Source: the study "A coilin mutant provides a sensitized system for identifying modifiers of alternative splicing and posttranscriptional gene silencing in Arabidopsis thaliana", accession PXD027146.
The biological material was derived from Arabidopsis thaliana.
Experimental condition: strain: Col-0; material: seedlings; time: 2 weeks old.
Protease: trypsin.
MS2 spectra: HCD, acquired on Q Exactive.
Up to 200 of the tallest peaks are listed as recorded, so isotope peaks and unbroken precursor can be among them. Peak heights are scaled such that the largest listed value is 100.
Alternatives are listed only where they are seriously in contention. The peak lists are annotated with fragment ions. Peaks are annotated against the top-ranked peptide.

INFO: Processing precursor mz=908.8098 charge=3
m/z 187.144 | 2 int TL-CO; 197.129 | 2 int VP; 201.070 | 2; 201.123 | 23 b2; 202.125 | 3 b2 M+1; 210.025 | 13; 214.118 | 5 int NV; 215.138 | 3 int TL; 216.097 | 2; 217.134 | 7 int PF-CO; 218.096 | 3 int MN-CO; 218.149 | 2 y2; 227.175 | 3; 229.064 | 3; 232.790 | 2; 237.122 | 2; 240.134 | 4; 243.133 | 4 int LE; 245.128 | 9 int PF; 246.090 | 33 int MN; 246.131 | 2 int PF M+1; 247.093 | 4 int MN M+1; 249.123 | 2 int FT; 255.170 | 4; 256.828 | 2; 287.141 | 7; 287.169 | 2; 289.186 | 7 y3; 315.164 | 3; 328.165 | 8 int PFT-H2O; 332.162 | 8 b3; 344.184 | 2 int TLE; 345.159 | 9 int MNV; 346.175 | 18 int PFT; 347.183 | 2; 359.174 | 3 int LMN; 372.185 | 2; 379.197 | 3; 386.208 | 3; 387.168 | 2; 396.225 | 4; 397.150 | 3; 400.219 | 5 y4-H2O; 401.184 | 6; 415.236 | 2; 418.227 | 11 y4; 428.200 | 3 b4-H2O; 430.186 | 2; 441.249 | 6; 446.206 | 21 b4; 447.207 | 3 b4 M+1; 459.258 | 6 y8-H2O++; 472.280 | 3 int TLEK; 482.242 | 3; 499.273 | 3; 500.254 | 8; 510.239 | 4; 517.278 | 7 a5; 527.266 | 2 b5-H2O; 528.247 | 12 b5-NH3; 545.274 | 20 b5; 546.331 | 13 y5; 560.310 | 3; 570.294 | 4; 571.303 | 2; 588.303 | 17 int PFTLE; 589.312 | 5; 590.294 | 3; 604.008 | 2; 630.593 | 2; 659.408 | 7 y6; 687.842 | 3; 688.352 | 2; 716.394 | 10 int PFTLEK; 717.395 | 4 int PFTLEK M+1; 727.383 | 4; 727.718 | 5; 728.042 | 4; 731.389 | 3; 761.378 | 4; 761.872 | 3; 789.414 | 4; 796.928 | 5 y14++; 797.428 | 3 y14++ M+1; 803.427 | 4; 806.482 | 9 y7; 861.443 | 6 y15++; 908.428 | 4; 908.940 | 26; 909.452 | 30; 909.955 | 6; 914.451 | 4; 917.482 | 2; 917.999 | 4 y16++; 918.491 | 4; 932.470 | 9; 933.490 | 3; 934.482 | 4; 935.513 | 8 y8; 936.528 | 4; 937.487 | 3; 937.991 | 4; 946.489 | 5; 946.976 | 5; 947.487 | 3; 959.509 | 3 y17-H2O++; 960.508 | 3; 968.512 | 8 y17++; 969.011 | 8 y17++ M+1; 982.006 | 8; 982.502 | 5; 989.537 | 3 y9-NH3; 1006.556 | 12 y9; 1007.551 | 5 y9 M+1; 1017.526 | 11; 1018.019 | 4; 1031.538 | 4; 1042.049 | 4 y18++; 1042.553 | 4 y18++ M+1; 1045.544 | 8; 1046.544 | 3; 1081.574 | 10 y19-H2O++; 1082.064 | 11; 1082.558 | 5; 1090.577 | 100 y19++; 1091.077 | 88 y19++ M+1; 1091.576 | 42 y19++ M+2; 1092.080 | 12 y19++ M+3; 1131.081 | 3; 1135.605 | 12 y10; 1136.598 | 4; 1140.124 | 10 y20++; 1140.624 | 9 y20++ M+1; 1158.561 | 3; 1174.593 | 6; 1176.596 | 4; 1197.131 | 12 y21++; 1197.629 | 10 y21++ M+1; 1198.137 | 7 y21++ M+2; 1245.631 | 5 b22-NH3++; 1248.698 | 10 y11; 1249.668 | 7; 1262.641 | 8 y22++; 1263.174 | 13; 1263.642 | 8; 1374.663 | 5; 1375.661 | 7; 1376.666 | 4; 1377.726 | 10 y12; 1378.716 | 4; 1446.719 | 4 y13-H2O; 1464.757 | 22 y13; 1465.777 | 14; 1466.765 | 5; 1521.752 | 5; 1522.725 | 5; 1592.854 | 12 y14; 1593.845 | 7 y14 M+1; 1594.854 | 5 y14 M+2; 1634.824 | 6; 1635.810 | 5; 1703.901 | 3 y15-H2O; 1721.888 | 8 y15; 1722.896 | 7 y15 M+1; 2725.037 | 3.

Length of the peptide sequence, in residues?
Residues: 24.

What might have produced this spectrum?
SLMNVPFTLEKSELEAEFIKEAAK, 99%